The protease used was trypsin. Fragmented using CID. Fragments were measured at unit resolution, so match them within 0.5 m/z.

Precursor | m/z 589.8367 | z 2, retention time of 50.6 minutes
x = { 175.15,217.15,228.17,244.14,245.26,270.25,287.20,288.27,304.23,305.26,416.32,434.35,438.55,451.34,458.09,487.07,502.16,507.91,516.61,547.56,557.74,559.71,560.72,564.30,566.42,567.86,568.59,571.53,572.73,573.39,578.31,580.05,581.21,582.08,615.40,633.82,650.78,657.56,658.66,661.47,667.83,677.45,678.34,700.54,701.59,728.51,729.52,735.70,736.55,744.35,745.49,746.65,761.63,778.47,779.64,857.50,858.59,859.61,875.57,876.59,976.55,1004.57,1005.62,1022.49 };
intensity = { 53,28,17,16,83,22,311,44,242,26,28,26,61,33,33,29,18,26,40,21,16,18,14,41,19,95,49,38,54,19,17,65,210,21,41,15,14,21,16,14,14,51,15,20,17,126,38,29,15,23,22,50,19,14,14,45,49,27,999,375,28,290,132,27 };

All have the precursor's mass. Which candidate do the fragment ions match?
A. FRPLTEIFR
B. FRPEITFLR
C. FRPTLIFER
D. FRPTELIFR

Chosen: C (FRPTLIFER). The b and y ions that match come to 11 for A, 9 for B, 13 for C and 11 for D.

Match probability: 0.99
Annotation: {"y1": 175.15, "y3": 451.34, "y4": 564.30, "y5": 677.45, "y7": 875.57, "b5": 615.40, "b6": 728.51, "b8": 1004.57, "y3-NH3": 434.35, "b2-NH3 or y2-NH3": 287.20, "y2 or b2": 304.23, "precursor-H2O++": 581.21, "y5 iso1": 678.34, "b6 iso1": 729.52, "y7 iso1": 876.59, "b8 iso1": 1005.62}